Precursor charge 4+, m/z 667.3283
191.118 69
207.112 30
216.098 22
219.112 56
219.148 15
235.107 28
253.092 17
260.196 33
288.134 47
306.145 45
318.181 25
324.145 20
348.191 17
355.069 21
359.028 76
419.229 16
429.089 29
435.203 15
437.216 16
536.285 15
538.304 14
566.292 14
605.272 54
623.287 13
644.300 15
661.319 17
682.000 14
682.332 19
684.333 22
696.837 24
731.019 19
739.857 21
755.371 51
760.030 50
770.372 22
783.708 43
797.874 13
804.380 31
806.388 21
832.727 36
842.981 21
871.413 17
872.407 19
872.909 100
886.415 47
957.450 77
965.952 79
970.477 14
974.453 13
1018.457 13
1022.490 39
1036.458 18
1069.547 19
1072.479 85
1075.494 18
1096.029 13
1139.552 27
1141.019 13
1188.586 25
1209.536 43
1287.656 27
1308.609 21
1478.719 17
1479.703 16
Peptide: AVFASFLWHEGIVHDAMACSSFLK
Conf.: high
Modifications: none | Share of listed intensity explained: 73% | Backbone bonds with an ion: 17 of 23 | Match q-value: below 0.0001 | Protein match: E3 ubiquitin-protein ligase MYCBP2 (Mycbp2, Q7TPH6) | Location: 3105-3128 | Species: Mus musculus
Peak labels: {"872.909": "y16^2", "1072.479": "y10", "965.952": "y17^2", "957.450": "y9", "191.118": "int(FA-28)", "219.112": "int(FA)", "605.272": "y11^2", "755.371": "y7", "760.030": "y20^3", "288.134": "int(FAS-18)", "886.415": "y8", "306.145": "int(FAS)", "783.708": "y21^3", "1209.536": "y11", "1022.490": "y18^2", "832.727": "y22^3", "260.196": "y2", "804.380": "y15^2", "207.112": "int(SF-28)", "235.107": "int(SF)", "1139.552": "y20^2", "1188.586": "b10", "318.181": "b3", "684.333": "y6", "739.857": "y14^2", "1308.609": "y12", "324.145": "int(WH)", "682.332": "y18^3 13C", "731.019": "y19^3", "1478.719": "y14", "348.191": "int(SFL)", "253.092": "int(HD)", "437.216": "int(HEGI)", "419.229": "int(ASFL)", "435.203": "y8-17^2", "644.300": "y17^3", "682.000": "y18^3", "1096.029": "y19^2"}

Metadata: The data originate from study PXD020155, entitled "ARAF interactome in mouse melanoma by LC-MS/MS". Species sampled: Mus musculus. Sample conditions: strain: NRAS-mutated mouse melanoma cells; material: cultured melanoma cells; medium: HAM F-12 with 10% fetal bovine serum; extract: anti-ARAF immunoprecipitation, on-bead tryptic digest. Protease: trypsin. Recorded with HCD fragmentation (instrument: Q Exactive HF-X).